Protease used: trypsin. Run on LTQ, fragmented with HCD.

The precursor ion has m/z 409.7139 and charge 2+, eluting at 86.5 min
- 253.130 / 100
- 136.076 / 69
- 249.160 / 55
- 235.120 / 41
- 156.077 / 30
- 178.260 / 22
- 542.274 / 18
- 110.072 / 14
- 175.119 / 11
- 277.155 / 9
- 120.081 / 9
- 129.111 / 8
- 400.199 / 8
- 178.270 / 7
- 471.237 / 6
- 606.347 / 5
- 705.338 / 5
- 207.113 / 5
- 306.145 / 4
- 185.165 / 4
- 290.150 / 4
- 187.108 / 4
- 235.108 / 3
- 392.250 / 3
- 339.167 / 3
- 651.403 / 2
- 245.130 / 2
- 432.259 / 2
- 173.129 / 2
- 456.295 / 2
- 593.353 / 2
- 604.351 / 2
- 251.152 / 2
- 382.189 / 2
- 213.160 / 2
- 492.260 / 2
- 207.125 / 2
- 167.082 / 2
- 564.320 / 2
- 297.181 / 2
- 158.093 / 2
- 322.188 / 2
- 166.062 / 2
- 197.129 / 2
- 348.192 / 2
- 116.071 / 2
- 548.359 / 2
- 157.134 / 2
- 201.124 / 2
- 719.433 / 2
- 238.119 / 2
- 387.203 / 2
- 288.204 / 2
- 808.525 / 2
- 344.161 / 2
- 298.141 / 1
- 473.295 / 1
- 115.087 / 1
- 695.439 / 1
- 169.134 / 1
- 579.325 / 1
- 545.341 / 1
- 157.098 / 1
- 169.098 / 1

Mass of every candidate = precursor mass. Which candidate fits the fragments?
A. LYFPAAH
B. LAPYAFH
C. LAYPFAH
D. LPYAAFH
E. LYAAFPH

LYAAFPH, choice E. Matches among the b and y ions: 4 for A, 2 for B, 4 for C, 2 for D and 8 for E.

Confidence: 99%
Interpreted peaks: 253.130 = y2, 136.076 = immonium Y, 249.160 = a2, 235.120 = y2-H2O, 156.077 = y1, 542.274 = y5, 110.072 = immonium H, 277.155 = b2, 120.081 = immonium F, 400.199 = y3, 471.237 = y4, 705.338 = y6, 207.113 = int YA-CO, 306.145 = int YAA, 290.150 = int AAF, 235.108 = int YA, 245.130 = int FP, 382.189 = y3-H2O, 348.192 = b3, 387.203 = int AAFP